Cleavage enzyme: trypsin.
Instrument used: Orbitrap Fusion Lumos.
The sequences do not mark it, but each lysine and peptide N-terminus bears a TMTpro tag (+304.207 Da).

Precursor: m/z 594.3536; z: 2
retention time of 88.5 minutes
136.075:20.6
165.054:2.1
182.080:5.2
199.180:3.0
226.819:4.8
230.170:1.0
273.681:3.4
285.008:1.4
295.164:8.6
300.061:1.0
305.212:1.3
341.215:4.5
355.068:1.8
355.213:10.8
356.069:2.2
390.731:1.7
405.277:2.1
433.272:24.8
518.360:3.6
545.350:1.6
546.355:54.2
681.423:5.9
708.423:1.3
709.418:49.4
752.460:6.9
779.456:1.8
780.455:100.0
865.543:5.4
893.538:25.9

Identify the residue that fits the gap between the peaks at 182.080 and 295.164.
Observed 113.084, residue mass 113.084, matched to leucine or isoleucine (L/I).

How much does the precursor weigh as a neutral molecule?
Using (m/z − 1.00728) × 2, the mass is 1186.693 Da.

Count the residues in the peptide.
7 residues long.

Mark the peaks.
y1 +Y (182.08), y2 +L (295.16), b1 +Q (433.27), b2 +L (546.36), b3 +Y (709.42), b4 +A (780.46), b5 +L (893.54), a1 (405.28), a2 (518.36), a3 (681.42), a4 (752.46), a5 (865.54), immonium Y (136.08), whole tag (305.21)

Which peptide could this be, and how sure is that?
QLYALLY (prob. 0.99)